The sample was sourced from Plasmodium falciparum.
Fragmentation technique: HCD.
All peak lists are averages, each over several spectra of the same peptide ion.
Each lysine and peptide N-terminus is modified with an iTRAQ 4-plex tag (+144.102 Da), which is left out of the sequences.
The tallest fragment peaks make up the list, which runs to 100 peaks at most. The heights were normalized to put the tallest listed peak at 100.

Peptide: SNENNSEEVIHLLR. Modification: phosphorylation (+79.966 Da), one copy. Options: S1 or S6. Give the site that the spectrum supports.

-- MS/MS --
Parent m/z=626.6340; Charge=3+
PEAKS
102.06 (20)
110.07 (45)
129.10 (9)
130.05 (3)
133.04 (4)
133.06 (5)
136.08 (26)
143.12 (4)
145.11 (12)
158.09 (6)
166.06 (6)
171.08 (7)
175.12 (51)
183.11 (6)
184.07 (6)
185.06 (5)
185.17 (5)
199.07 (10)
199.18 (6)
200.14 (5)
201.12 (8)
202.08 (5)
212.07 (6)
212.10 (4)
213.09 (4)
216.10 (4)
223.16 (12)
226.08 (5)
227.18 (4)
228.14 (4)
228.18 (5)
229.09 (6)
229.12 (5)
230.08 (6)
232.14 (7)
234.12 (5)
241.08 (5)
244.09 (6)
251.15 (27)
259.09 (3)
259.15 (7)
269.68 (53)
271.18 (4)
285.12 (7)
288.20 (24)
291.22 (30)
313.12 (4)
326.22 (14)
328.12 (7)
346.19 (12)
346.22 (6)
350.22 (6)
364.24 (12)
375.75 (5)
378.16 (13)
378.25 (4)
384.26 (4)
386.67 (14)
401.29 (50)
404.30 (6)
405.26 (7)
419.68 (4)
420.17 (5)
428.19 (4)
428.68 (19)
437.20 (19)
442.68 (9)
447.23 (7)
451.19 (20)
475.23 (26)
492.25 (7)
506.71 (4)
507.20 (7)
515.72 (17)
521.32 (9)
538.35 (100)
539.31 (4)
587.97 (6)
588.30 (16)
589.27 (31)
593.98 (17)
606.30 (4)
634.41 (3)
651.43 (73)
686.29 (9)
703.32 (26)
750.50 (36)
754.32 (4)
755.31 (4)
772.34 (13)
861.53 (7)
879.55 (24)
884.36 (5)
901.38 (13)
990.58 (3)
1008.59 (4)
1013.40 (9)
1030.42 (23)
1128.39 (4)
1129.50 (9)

The observation of b3 at 475.23, b4 at 589.27 and b5 at 703.32 is consistent with S6 and inconsistent with S1. The location is S6: SNENNS(+79.97)EEVIHLLR.

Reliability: secure, 99%
Peaks accounted for: 102.06 = imm(E) | 110.07 = imm(H) | 145.11 = cleaved tag | 158.09 = y1-NH3 | 175.12 = y1 | 199.18 = LL-CO internal | 201.12 = EV-CO internal | 216.10 = NE-CO internal | 223.16 = IH-CO internal | 226.08 = NE-H2O internal | 227.18 = LL internal | 229.09 = NN internal | 229.12 = EV internal | 232.14 = b1 | 241.08 = EE-H2O internal | 244.09 = NE internal | 251.15 = IH internal | 259.09 = EE internal | 269.68 = y4^2+ | 271.18 = y2-NH3 | 288.20 = y2 | 326.22 = y5^2+ | 346.19 = b2 | 350.22 = VIH internal | 364.24 = IHL internal | 375.75 = y6^2+ | 384.26 = y3-NH3 | 401.29 = y3 | 447.23 = a3 | 475.23 = b3 | 521.32 = y4-NH3 | 538.35 = y4 | 539.31 = y9-H3PO4^2+ | 588.30 = y9^2+ | 589.27 = b4 | 593.98 = precursor-H3PO4^3+ | 634.41 = y5-NH3 | 651.43 = y5 | 686.29 = b5-NH3 | 703.32 = b5 | 750.50 = y6 | 772.34 = b6-H3PO4 | 861.53 = y7-H2O | 879.55 = y7 | 901.38 = b7-H3PO4 | 990.58 = y8-H2O | 1008.59 = y8 | 1030.42 = b8-H3PO4 | 1128.39 = b8 | 1129.50 = b9-H3PO4